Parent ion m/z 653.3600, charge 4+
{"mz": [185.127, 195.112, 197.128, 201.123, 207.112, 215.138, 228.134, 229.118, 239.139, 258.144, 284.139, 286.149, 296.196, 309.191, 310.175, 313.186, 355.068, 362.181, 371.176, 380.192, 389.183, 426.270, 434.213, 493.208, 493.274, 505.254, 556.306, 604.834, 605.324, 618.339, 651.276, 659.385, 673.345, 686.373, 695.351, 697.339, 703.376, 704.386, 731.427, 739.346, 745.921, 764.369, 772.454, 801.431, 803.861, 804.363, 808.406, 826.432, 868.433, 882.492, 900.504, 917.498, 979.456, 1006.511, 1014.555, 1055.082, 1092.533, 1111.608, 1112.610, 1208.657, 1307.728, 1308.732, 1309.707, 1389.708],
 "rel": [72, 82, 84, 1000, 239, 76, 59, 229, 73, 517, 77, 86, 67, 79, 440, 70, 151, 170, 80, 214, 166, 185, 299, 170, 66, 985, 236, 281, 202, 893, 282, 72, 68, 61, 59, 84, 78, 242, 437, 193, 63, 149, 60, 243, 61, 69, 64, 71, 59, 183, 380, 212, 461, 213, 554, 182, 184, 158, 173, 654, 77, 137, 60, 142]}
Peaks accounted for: b(2) (201.123), y(4) (505.254), y(5) (618.339), y(10) (1208.657), y(8) (1014.555), SLG internal (258.144), y(6) (731.427), y(3) (434.213), y(10)^2 (604.834), y(9)^2 (556.306), y(7) (917.498), y(9)+i (1112.610), SLGM internal (389.183), y(9) (1111.608), y(11)+i (1308.732), y(2)-17 (286.149), PV internal (197.128), PP internal (195.112), PW internal (284.139), y(11) (1307.728), IA internal (185.127), b(3)-18 (296.196)
Peptide: ISLGMPVGPNAHKVPPPWLIAMQR via the M+1 peak [0.70]; ISLGMPVGPN[Deamidated]AHKVPPPWLIAMQR [0.15]
Observed mass: 2609.411 Da (M+1 peak)

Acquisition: Sampled organism(s): Homo sapiens. Sample details: material: cultured cells; fraction: HILIC fraction 12. The enzyme used for digestion was trypsin. These are HCD spectra.